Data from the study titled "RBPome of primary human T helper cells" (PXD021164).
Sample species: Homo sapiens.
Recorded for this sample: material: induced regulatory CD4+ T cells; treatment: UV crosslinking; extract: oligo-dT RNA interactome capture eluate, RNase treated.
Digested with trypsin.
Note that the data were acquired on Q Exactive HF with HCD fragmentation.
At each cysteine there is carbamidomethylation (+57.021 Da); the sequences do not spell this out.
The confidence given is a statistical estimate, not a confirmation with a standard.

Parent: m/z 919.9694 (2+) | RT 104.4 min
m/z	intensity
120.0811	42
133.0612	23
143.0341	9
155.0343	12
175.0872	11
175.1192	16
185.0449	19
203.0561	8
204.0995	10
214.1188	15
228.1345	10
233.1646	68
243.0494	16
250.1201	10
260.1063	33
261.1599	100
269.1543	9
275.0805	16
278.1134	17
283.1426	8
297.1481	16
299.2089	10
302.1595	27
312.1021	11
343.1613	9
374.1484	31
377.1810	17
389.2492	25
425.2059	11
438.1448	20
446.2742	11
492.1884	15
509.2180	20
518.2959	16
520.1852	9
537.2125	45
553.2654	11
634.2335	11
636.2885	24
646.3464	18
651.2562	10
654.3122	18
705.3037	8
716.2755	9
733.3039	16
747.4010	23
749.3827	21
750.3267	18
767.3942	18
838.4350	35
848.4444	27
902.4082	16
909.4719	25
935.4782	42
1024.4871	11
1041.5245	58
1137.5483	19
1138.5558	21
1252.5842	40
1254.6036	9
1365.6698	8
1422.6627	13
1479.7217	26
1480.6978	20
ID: LFVGGLDW[Oxidation]STTQETLR
Confidence: highly likely
Next best: -
Precursor error: +1.7 ppm | Explained intensity: 41% | Backbone bonds with an ion: 13 of 15 | Precursor neutral mass: 1837.924 Da | Residues the ladder does not order: L1-F2, T14-L15
What each peak is:
120.0811	immonium F
175.1192	y1
214.1188	internal VGG
228.1345	internal GGL
233.1646	a2
261.1599	b2
343.1613	internal GGLD
389.2492	y3
518.2959	y4
646.3464	y5
747.4010	y6
848.4444	y7
935.4782	y8
1137.5483	y9
1138.5558	y9 iso1
1252.5842	y10
1365.6698	y11
1422.6627	y12
1479.7217	y13